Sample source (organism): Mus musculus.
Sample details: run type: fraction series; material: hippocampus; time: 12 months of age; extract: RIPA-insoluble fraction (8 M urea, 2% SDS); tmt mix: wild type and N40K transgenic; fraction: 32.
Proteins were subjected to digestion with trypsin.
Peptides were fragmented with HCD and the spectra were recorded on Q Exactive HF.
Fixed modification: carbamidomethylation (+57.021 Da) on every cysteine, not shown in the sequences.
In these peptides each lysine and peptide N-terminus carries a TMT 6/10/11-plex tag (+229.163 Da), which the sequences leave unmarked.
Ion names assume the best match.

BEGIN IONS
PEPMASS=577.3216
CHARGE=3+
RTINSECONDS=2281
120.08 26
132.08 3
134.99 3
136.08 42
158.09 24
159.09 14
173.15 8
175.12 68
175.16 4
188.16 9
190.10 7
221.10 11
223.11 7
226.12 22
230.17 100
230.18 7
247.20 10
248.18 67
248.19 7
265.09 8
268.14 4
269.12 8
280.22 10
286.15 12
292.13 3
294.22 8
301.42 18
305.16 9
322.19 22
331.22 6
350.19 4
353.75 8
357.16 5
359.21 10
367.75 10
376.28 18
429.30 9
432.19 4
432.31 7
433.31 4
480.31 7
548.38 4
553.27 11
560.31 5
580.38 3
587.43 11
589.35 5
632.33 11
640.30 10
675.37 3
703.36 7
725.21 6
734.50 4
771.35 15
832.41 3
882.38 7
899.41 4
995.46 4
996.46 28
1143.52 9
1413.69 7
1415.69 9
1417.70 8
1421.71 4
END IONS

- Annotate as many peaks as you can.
  175.12 is y1 +R | 553.27 is y4 +SYQ | 640.30 is y5 +S | 771.35 is y6 +M | 899.41 is y7 +Q | 996.46 is y8 +P | 1143.52 is y9 +F | 587.43 is b1 +K | 294.22 is b1++ | 734.50 is b2 +F | 367.75 is b2++ | 480.31 is b4++ +PQ | 589.35 is b6++ +MS | 158.09 is y1-NH3 | 286.15 is y2-NH3 | 882.38 is y7-NH3 | 357.16 is int PQM | 120.08 is imm(F) | 136.08 is imm(Y) | 230.17 is cleaved tag

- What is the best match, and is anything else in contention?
  KFPQMSSYQR (99%)

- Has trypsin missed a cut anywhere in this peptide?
  1 altogether: after K1.

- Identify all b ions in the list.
  b1, b2, b4 and b6.

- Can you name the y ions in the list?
  y1, y4, y5, y6, y7, y8 and y9.

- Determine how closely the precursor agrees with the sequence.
  Since the calculated m/z is 577.3202, the error works out to +2.5 ppm.